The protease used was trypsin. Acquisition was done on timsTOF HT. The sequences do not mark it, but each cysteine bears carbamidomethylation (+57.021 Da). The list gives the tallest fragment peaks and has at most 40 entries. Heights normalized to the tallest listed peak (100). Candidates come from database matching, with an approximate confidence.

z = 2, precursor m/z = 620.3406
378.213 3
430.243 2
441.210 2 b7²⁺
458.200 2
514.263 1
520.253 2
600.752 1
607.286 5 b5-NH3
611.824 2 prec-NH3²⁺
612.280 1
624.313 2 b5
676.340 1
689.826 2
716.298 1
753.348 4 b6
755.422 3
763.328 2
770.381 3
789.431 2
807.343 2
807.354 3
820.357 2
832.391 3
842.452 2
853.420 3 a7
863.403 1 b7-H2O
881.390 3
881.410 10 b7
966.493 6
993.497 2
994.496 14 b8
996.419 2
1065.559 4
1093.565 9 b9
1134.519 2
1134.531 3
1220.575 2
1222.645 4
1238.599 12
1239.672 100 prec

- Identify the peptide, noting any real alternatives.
  - [Gln->pyro-Glu]-QLNEREQLVK - 0.98